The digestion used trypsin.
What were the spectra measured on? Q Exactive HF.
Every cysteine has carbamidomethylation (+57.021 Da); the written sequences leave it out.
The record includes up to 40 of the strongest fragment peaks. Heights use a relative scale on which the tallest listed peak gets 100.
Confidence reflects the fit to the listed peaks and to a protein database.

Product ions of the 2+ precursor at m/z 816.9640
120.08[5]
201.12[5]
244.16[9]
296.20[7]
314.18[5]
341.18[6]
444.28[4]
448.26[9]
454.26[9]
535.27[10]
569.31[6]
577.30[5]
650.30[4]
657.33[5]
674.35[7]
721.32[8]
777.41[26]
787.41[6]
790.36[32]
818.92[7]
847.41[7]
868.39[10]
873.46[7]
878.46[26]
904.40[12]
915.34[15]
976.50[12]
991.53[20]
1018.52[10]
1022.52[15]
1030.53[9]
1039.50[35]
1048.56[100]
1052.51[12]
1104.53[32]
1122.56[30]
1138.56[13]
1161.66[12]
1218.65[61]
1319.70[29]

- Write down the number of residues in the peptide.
  The peptide is 16 residues long.

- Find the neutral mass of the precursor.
  First m/z − 1.00728, then × 2: 1631.913 Da.

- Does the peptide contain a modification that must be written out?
  No.

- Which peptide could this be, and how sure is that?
  LSLTGLGLTSLEGFPK
Assignment confidence: 99%

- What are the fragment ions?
  120.08 is immonium F, 201.12 is b2, 244.16 is y2, 296.20 is b3-H2O, 448.26 is y4, 454.26 is b5-H2O, 577.30 is y5, 777.41 is y7, 878.46 is y8, 991.53 is y9, 1048.56 is y10, 1161.66 is y11, 1319.70 is y13

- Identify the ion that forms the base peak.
  m/z 1048.56 = y10; the last 10 residues (GLTSLEGFPK), charge 1+.

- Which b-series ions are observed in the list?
  b2.